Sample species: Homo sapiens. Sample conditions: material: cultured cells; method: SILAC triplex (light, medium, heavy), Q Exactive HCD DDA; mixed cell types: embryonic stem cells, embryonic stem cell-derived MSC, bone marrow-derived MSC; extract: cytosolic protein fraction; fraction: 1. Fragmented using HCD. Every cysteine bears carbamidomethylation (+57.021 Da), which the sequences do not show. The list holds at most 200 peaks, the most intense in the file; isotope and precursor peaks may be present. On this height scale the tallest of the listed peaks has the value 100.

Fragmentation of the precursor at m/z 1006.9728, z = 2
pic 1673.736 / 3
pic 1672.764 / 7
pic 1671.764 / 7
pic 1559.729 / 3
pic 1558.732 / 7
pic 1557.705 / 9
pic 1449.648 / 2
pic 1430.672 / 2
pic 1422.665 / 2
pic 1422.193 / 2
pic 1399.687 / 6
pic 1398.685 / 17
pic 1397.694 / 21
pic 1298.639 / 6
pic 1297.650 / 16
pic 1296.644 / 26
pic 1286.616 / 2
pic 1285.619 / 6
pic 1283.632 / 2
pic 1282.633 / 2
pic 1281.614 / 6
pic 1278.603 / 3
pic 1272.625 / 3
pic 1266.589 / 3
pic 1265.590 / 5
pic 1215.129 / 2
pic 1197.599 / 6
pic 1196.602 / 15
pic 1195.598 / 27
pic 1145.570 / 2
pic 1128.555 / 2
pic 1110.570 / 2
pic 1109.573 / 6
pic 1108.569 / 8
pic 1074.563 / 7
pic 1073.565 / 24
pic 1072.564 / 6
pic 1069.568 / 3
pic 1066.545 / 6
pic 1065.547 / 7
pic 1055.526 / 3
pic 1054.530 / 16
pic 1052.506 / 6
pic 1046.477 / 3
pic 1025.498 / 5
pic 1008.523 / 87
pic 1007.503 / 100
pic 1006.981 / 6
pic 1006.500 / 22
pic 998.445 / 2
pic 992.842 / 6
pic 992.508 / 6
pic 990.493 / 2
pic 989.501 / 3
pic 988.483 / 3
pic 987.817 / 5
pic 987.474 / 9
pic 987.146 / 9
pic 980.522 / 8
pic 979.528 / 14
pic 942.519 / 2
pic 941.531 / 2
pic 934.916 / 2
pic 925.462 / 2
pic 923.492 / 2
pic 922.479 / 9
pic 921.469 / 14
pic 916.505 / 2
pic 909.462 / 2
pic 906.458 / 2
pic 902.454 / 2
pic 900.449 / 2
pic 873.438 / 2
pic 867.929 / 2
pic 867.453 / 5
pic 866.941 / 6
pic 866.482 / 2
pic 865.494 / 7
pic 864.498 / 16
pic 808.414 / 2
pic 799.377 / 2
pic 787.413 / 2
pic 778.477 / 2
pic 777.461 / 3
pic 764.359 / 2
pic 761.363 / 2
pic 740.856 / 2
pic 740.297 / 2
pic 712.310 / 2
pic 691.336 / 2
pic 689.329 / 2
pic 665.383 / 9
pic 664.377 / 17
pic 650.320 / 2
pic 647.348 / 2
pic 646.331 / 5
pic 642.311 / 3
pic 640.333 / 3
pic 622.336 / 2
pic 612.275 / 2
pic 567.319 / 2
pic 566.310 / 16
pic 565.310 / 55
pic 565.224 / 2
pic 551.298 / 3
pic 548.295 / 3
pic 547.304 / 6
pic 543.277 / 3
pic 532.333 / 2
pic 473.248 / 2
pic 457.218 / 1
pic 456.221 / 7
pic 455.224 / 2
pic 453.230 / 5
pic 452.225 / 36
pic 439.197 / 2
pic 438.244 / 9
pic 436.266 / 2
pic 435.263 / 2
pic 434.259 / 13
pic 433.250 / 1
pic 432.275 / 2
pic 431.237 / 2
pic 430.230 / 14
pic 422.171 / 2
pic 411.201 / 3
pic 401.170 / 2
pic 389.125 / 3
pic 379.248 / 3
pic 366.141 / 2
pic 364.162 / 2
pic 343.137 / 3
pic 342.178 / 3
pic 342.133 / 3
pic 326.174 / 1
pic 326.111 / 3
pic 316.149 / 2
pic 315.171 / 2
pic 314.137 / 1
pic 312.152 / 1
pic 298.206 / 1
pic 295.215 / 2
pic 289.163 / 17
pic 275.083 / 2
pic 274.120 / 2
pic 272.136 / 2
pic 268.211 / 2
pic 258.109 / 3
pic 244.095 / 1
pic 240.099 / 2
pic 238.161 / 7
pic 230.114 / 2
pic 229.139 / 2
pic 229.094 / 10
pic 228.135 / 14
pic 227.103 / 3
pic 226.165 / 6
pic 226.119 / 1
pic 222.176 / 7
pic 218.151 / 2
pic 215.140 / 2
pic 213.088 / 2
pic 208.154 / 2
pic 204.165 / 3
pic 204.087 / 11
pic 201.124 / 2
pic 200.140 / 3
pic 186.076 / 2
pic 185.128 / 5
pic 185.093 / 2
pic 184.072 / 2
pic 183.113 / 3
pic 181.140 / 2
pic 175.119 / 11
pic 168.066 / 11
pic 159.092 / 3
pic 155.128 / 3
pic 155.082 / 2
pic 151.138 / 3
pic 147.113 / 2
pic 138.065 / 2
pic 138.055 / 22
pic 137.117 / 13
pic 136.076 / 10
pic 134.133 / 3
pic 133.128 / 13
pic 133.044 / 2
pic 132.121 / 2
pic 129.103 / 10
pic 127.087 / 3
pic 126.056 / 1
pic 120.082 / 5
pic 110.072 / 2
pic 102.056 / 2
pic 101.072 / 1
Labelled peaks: 102.056 = imm E, 133.044 = imm C(cam), 136.076 = imm Y, 175.119 = y1, 183.113 = internal-SL-H2O, 200.140 = a2, 201.124 = internal-SL, 228.135 = b2, 229.094 = internal-NN, 229.139 = b2+i, 272.136 = y2-NH3, 275.083 = internal-NC, 289.163 = y2, 316.149 = internal-DSL, 342.178 = b3, 343.137 = internal-NNN, 389.125 = internal-NNC, 439.197 = b4-NH3, 452.225 = y3, 453.230 = y3+i, 456.221 = b4, 565.310 = y4, 566.310 = y4+i, 567.319 = y4+2i, 647.348 = y5-NH3, 664.377 = y5, 665.383 = y5+i, 777.461 = y6, 864.498 = y7, 865.494 = y7+i, 979.528 = y8, 1108.569 = y9, 1109.573 = y9+i, 1110.570 = y9+2i, 1195.598 = y10, 1196.602 = y10+i, 1197.599 = y10+2i, 1296.644 = y11, 1297.650 = y11+i, 1397.694 = y12, 1557.705 = y13, 1671.764 = y14, 1672.764 = y14+i
Assignment: LNNNCTTSEDSLVLYNR
Match probability: 0.99
Modifications: only the fixed ones
Monoisotopic mass: 2011.9269 Da
Source protein: Bifunctional glutamate/proline--tRNA ligase (EPRS1, P07814)
Protein's organism: Homo sapiens
Neutral mass: 2011.931 Da